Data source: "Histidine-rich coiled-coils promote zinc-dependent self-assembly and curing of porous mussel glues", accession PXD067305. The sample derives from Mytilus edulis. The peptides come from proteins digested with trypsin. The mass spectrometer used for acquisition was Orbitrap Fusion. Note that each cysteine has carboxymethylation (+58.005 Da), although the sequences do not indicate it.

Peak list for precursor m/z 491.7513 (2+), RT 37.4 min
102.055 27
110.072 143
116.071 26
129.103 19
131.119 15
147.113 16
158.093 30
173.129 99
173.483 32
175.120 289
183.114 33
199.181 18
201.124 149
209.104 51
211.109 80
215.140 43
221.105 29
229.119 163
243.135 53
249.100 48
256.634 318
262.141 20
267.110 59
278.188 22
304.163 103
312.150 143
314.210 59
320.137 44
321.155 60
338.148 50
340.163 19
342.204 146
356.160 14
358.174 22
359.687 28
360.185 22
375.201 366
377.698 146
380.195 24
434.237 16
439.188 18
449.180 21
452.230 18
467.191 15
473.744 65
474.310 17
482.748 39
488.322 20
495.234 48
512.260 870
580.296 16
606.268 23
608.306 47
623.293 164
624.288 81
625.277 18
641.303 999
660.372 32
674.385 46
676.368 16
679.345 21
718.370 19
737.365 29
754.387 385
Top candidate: [+27.9949]-SLLEHAER, medium, 80% or S[+27.9949]LLEHAER, very low, 10%
These differ only in where the modification sits.
From protein: Paramyosin (MEDL_24660, A0A8S3RM96) | Position in protein: 617-624 | Observed mass: 981.488 Da
Fragment ions under the best match: 102.055 is imm. E; 110.072 is imm. H; 158.093 is y1-NH3; 175.120 is y1; 201.124 is a2; 209.104 is internal-HA; 211.109 is b2-H2O; 215.140 is internal-LE-CO; 229.119 is b2; 243.135 is internal-LE; 249.100 is internal-EH-H2O; 256.634 is y4²⁺; 267.110 is internal-EH; 304.163 is y2; 312.150 is y5-H2O²⁺; 314.210 is a3; 320.137 is internal-EHA-H2O; 321.155 is y5²⁺; 338.148 is internal-EHA; 342.204 is b3; 358.174 is y3-NH3; 375.201 is y3; 377.698 is y6²⁺; 380.195 is internal-LEH; 434.237 is y7²⁺; 467.191 is internal-EHAE; 482.748 is p-H2O²⁺; 495.234 is y4-NH3; 512.260 is y4; 608.306 is b5; 623.293 is y5-H2O; 641.303 is y5; 679.345 is b6; 737.365 is y6-NH3; 754.387 is y6